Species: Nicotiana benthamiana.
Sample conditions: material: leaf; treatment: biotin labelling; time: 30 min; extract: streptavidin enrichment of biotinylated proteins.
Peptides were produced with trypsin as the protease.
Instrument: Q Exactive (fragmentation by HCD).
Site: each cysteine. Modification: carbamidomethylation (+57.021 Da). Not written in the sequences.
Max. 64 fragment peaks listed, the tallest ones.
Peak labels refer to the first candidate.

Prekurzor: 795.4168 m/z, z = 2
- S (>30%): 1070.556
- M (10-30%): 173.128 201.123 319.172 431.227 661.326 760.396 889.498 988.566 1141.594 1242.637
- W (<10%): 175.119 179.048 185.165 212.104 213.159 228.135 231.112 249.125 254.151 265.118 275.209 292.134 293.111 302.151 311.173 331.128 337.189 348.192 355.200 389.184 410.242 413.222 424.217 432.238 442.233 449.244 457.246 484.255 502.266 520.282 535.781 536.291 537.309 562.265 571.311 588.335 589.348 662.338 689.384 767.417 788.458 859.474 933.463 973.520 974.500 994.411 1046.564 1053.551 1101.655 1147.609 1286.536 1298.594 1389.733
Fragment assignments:
175.119	y1
319.172	y3
562.265	y5
661.326	y6
760.396	y7
859.474	y8
973.520	y9
1070.556	y10
535.781	y10(2+)
1141.594	y11
571.311	y11(2+)
1242.637	y12
1389.733	y13
201.123	b2
348.192	b3
449.244	b4
520.282	b5
302.151	y3-17
1053.551	y10-17
431.227	b4-18
502.266	b5-18
173.128	a2
212.104	int PN
228.135	int VQ
231.112	int FT-18
249.125	int FT
311.173	int PNV
410.242	int PNVV
442.233	int VVQD
Proposed peptides:
1. SLFTAPNVVVQDGSR, probability 0.99
PTMs: none
Formula: C69H112N20O23
Calculated monoisotopic mass: 1588.8209 Da
Cleavages seen: 11 of 14